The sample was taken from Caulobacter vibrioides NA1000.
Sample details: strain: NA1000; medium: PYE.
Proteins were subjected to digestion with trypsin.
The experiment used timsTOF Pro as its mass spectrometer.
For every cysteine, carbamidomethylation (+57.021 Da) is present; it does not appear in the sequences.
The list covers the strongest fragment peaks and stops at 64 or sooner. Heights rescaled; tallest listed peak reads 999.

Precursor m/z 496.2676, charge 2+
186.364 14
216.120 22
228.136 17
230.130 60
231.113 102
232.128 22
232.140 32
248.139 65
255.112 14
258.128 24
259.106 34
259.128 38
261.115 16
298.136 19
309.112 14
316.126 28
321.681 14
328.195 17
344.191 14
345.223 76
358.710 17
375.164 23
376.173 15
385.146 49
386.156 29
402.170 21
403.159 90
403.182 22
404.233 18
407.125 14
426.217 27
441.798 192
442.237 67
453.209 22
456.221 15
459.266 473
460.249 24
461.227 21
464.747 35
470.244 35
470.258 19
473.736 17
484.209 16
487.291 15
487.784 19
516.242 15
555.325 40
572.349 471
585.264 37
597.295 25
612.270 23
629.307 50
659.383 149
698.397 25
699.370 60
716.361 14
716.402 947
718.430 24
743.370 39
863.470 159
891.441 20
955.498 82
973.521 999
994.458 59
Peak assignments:
y2: 232.140
y3: 345.223
y4: 459.266
y5: 572.349
y6: 659.383
y7: 716.402
y8: 863.470
y3-NH3: 328.195
y4-NH3: 442.237
y5-NH3: 555.325
y6-NH3^2+: 321.681
y7-H2O: 698.397
y7-NH3: 699.370
b2-NH3: 259.106
b3-NH3: 316.126
b4-NH3: 403.159
b5-NH3: 516.242
b6-H2O: 629.307
b7-NH3: 743.370
a2: 248.139
Putative IDs:
1) QFGSLNIGR | near certain
Molecular formula: C43H70N14O13
Calculated monoisotopic mass: 990.5247 Da
Explained intensity: 55%
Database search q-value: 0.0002
Protein match: TonB dependent receptor (CCNA_03615, A0A0H3CDK2)
Cleavage: one end was not made by the enzyme